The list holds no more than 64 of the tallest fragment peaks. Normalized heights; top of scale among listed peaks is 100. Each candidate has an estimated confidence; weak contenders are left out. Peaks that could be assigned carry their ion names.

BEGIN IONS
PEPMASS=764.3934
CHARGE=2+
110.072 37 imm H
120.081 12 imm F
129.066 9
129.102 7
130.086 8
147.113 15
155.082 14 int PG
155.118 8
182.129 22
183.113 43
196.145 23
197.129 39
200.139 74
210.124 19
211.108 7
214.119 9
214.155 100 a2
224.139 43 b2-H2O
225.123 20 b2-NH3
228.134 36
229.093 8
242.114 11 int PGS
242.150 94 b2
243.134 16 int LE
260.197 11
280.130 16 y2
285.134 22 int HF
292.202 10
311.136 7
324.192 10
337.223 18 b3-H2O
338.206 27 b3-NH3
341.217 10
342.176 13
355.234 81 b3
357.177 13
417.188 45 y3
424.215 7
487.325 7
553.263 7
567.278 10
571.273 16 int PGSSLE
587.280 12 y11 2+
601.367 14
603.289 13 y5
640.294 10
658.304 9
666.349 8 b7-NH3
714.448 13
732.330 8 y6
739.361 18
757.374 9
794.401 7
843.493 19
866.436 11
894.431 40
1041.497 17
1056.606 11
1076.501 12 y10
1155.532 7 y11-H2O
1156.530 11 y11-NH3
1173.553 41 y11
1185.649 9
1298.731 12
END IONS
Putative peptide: QLLPGSSLESVHFN [near certain]
Mods: none
Elemental formula: C68H106N18O22
Precursor mass error: -0.4 ppm
Cleavages seen: 7 of 13
From protein: Isoleucine--tRNA ligase, cytoplasmic (LOC118274277, A0A2H1W1Y2)
Residues: 785-798
Cleavage: one end was not made by the enzyme
Stretches of unproven order: Q1-L2, G5-L8, S10-V11, F13-N14

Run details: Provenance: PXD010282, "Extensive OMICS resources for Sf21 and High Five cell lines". The study covers Spodoptera frugiperda and Trichoplusia ni. Recorded for this sample: strain: Sf21; material: cells; extract: tryptic peptides, high pH reversed-phase prefractionated; method: MaxQuant Andromeda peak list, HCD FTMS. The digestion used trypsin. The peak lists were processed by MaxQuant, which moves fragments of known charge to their 1+ m/z.